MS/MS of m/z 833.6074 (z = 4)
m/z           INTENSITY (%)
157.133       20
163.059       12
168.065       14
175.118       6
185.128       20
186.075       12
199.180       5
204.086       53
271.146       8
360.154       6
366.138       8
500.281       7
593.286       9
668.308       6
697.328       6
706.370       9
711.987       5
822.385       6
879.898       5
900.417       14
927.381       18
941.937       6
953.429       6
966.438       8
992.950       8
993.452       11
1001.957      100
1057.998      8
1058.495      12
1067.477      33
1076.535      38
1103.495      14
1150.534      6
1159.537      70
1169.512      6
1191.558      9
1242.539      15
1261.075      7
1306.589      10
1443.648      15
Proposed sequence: ALMPFDSLHDDPC[Carbamidomethyl]LLTN[Glycan:HexNAc2Hex5]R
Est. probability: 0.90
PTMs: carbamidomethylation on C13 and an N-glycan of composition HexNAc2Hex5 on N17
Precursor error: -4.5 ppm
Share of listed intensity explained: 43%
Bond coverage: 4 of 17
Protein match: Myeloperoxidase (Mpo, P11247)
Protein positions: 349-366
Ion assignments: 157.133 is a2, 168.065 is ox HexNAc-2H2O, 175.118 is y1, 185.128 is b2, 186.075 is ox HexNAc-H2O, 204.086 is ox HexNAc, 360.154 is int PFD, 366.138 is ox HexHexNAc, 697.328 is int PFDSLH, 900.417 is y15++, 1057.998 is Y0++, 1058.495 is Y0++ M+1, 1159.537 is Y1++, 1242.539 is b11, 1261.075 is Y2++

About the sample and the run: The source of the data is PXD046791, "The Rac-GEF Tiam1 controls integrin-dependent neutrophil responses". Origin (species): Mus musculus. Sample details: material: neutrophils; treatment: fMLP; bait GST-Rac1-G15A; extract: GST-Rac1-G15A pull-down, high-pH reversed-phase fractions. Digested with trypsin. Acquired on Orbitrap Fusion Lumos with HCD.